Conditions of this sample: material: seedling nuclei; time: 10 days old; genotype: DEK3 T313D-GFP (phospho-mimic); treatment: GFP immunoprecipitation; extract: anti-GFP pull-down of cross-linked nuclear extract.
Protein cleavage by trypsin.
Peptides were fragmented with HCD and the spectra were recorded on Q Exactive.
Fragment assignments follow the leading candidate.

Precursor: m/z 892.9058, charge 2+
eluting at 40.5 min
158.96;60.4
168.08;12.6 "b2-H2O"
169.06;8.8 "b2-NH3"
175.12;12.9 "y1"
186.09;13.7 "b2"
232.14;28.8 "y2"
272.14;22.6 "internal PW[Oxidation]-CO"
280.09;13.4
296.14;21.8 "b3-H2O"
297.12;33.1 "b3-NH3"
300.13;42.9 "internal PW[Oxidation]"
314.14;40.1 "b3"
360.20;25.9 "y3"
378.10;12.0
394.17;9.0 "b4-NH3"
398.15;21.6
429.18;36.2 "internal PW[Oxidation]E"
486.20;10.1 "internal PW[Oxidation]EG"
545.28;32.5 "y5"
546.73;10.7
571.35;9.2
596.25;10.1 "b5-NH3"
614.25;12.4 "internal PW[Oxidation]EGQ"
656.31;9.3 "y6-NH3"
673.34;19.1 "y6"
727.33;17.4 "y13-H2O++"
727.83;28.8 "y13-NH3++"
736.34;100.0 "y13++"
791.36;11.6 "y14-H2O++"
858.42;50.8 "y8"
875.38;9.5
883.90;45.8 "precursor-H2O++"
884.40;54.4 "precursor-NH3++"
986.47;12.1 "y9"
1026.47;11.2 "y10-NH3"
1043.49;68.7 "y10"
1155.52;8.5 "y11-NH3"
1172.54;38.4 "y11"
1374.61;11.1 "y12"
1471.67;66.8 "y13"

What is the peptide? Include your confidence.
1. QGQPW[Oxidation]EGQGQQGQQGR (90%)